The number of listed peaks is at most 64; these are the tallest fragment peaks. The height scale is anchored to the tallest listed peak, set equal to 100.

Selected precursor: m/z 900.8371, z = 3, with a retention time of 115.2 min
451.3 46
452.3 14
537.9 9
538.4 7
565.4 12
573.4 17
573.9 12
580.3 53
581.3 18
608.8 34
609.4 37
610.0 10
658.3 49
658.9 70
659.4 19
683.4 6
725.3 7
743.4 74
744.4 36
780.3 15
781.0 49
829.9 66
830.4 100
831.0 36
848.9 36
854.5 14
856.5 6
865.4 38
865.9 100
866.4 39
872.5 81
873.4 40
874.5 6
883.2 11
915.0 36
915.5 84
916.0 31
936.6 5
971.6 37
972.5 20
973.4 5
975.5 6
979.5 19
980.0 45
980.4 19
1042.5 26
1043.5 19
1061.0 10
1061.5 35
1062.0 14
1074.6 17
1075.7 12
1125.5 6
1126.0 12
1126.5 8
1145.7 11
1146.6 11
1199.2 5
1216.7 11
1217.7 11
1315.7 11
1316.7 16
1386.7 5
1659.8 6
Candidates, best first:
  [TMTpro]-FIPEALVAAVDEVAVEYEK[TMTpro] 0.99
Modifications: a TMTpro tag on the N-terminus and a TMTpro tag on K19 | Formula: C113[13C]14H200N22[15N]4O37 | Theoretical neutral mass: 2699.4919 Da | Matched intensity: 63% | Backbone bonds with an ion: 13 of 18 | Protein: Tryptophan synthase beta chain (trpB, A0A291Q5L2) | Position in protein: 28-46 | Observed mass: 2699.489 Da
Matched peaks: 451.3: y1, 537.9: b7++, 565.4: b2, 573.4: b8++, 580.3: y2, 581.3: y2 13C, 608.8: b9++, 658.9: b10++, 725.3: y3-H2O, 743.4: y3, 744.4: y3 13C, 780.3: b12++, 830.4: b13++, 854.5: y4-H2O or y13-H2O++, 856.5: b14-H2O++, 865.9: b14++, 872.5: y4, 873.4: y4 13C, 915.5: b15++, 971.6: y5, 972.5: y5 13C, 975.5: b6, 980.0: b16++, 1042.5: y6, 1043.5: y6 13C, 1061.5: b17++, 1074.6: b7, 1075.7: b7 13C, 1126.0: b18++, 1145.7: b8, 1216.7: b9, 1315.7: b10

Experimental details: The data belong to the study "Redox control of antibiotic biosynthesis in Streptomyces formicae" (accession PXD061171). Sample: Streptomyces formicae. Conditions of this sample: material: whole-cell biomass; medium: SFM agar; time: 5 days growth. The protease used was trypsin. Setup: Orbitrap Eclipse, CID. Fragment tolerance: 0.5 m/z.